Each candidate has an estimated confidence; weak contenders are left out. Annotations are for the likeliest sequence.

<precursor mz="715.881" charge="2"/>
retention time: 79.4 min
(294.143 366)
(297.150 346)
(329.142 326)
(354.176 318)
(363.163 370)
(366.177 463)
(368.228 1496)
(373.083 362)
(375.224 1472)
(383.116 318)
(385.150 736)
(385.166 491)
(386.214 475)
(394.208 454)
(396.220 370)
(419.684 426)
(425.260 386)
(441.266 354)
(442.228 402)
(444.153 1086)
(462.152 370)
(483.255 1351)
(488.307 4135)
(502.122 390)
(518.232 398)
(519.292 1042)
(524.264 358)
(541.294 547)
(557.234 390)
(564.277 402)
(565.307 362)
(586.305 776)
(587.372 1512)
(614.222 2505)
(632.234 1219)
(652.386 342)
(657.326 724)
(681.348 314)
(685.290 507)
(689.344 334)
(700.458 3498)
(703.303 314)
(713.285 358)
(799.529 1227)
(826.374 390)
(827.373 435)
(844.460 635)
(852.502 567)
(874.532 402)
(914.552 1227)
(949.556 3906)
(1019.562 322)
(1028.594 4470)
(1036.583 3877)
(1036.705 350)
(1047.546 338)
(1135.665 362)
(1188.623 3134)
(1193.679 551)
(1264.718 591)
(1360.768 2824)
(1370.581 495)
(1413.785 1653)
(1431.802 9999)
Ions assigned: 375.224 -> y3+ +LDK | 488.307 -> y4+ +L | 587.372 -> y5+ +V | 700.458 -> y6+ +L | 799.529 -> y7+ +V | 914.552 -> y8+ +D | 1028.594 -> y9+ +N | 1188.623 -> y10+ +C[+57.0215] | 632.234 -> b5+ | 586.305 -> y10-NH3++ | 385.150 -> b3-H2O+ | 614.222 -> b5-H2O+ | 713.285 -> b6-H2O+ | 826.374 -> b7-H2O+ | 329.142 -> internal-NDV | 441.266 -> internal-VLLD | 442.228 -> internal-NDVL
Proposed sequence: EIC[+57.0215]NDVLVLLDK
Certainty: 99%
Calculated mass: 1429.7487 Da
Share of listed intensity explained: 39%
Cleavages seen: 8 of 11
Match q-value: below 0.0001

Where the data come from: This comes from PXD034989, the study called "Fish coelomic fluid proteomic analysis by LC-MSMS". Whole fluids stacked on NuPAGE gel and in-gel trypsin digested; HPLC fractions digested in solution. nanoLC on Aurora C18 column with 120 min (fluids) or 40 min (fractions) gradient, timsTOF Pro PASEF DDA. enzyme=trypsin. The spectra were recorded on timsTOF Pro.